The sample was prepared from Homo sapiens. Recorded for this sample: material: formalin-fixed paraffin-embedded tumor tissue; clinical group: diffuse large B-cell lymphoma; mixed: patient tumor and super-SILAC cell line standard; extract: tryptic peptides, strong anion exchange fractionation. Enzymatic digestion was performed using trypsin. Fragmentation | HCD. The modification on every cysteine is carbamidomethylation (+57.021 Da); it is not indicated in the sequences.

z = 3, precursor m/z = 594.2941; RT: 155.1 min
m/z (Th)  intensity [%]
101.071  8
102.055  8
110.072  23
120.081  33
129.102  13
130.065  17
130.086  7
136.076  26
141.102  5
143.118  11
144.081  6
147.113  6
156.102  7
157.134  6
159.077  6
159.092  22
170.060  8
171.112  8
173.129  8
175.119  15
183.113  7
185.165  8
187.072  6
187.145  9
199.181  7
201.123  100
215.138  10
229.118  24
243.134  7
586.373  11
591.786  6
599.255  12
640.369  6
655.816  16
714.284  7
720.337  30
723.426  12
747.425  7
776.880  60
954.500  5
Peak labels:
y1 175.119
y4 599.255
y5 714.284
y10++ 591.786
y11++ 655.816
y12++ 720.337
y13++ 776.880
b2 229.118
a2 201.123
AV-CO internal 143.118
AV internal 171.112
LE-CO internal 215.138
LE internal 243.134
imm. Q 101.071
imm. E 102.055
imm. Y 136.076
Top hit: DILEQARAAVDTYCR, probability 0.99
Modifications: only the fixed ones; Elemental formula: C74H121N23O26S; Calculated mass: 1779.8574 Da; Error: +1.7 ppm; Matched intensity: 59%; Bonds covered: 7 of 14; From protein: HLA class II histocompatibility antigen, DRB1 beta chain (HLA-DRB1, P01911); Organism: Homo sapiens; Observed mass: 1779.860 Da; Residues whose order the peaks leave open: D1-I2, A6-V10, T12-C14